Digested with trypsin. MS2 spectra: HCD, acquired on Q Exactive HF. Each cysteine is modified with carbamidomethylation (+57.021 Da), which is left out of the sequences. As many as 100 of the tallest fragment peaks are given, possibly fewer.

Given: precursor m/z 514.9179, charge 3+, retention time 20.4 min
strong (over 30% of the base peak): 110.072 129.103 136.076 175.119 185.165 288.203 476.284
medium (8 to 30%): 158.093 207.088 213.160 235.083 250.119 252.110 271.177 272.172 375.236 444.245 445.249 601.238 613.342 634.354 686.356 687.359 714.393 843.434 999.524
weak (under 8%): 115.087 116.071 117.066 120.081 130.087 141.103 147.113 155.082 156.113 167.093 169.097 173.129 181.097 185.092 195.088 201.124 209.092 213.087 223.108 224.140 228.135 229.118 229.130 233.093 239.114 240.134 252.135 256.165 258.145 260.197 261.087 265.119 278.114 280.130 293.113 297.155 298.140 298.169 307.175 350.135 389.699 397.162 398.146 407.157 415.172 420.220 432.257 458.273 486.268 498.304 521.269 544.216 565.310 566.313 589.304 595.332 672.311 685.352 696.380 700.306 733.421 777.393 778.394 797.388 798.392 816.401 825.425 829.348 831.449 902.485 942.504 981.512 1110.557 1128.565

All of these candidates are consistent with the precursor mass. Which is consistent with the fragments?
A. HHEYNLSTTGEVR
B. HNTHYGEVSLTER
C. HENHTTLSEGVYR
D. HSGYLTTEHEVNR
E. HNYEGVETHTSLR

Best fit: E
Matched b and y ions stand at 1 for A, 2 for B, 1 for C, 1 for D and 17 for E.

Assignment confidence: near certain, 99%
Ion assignments:
110.07 imm(H)
136.08 imm(Y)
158.09 y1-NH3
173.13 internal SL-CO
175.12 y1
201.12 internal SL
229.12 internal VE
235.08 b2-NH3
239.11 internal TH
250.12 internal NY-CO
252.11 b2
265.12 internal YE-CO
271.18 y2-NH3
278.11 internal NY
288.20 y2
293.11 internal YE
298.17 y5-H2O^2
307.18 y5^2
350.14 internal YEG
375.24 y3
397.16 b3-H2O
398.15 b3-NH3
407.16 internal NYE
415.17 b3
458.27 y4-H2O
476.28 y4
544.22 b4
595.33 y5-H2O
601.24 b5
613.34 y5
672.31 a6
696.38 y6-H2O
700.31 b6
714.39 y6
825.43 y7-H2O
829.35 b7
843.43 y7
942.50 y8
981.51 y9-H2O
999.52 y9
1110.56 y10-H2O
1128.57 y10